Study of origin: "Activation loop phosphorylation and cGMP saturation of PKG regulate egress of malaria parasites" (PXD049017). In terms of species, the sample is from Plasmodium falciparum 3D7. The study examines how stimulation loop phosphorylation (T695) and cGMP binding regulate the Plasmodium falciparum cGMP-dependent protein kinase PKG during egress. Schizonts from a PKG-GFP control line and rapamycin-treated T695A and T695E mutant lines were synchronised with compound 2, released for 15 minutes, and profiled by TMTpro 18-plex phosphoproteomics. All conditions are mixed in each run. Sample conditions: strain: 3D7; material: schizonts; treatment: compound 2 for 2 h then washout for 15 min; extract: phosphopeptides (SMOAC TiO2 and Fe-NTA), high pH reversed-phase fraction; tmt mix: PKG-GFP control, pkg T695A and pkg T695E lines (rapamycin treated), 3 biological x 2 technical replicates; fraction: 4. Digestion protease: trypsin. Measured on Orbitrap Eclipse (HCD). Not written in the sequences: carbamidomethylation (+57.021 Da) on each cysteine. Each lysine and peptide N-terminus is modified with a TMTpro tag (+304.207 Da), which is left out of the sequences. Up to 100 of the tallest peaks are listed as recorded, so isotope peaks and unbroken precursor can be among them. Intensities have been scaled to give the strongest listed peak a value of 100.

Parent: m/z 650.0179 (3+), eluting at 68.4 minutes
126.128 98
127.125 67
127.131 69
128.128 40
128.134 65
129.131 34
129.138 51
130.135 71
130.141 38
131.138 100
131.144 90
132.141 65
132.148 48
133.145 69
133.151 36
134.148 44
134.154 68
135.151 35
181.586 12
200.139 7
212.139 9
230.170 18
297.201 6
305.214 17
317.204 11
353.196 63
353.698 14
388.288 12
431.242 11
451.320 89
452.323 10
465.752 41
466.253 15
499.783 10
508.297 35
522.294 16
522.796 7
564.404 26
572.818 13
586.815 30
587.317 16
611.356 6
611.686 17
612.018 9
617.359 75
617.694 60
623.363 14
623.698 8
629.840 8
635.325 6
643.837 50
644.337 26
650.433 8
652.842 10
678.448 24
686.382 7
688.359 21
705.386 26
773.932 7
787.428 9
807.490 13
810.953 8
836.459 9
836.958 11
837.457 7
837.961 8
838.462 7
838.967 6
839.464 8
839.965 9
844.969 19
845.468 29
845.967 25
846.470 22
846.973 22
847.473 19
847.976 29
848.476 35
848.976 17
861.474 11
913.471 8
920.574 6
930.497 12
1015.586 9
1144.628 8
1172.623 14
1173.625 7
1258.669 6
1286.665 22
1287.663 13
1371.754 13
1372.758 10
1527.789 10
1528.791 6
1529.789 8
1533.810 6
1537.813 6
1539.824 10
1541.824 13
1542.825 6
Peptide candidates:
1. REDVGS[+79.9663]LENIK (prob. 0.99)
PTMs: phosphorylation on S6 | Explained intensity: 74% | Cleavages seen: 7 of 10 | Protein match: Uncharacterized protein (PF3D7_1104300, Q8IIV9) | Position in protein: 7-17 | Taxon: Plasmodium falciparum | Neutral mass: 1947.032 Da | Stretches of unproven order: R1-D3, V4-G5
Marked peaks: reporter ion 131.138, reporter ion 126.128, reporter ion 131.144, y1 451.320, precursor-H3PO4+++ 617.359, reporter ion 130.135, reporter ion 127.131, reporter ion 133.145, reporter ion 134.154, reporter ion 127.125, reporter ion 132.141, reporter ion 128.134, b3++ 353.196, precursor-H3PO4+++ isotope 617.694, reporter ion 129.138, b9-H3PO4++ 643.837, reporter ion 132.148, reporter ion 134.148, b6-H3PO4++ 465.752, reporter ion 128.128, reporter ion 130.141, reporter ion 133.151, reporter ion 135.151, reporter ion 129.131, b8-H3PO4++ 586.815, b3 705.386, b9-H3PO4++ isotope 644.337, y2 564.404, y3 678.448, b9-H3PO4 1286.665, b3-NH3 688.359, tag ion 305.214, b7-H3PO4++ 522.294, b8-H3PO4++ isotope 587.317, b6-H3PO4++ isotope 466.253, b3++ isotope 353.698, b8-H3PO4 1172.623, b9-H3PO4 isotope 1287.663, y4 807.490, b6-H3PO4 930.497, b5 861.474, b5++ 431.242, y1 isotope 452.323, b4-NH3 787.428, b7-H3PO4++ isotope 522.796, b8-H3PO4 isotope 1173.625, y5 920.574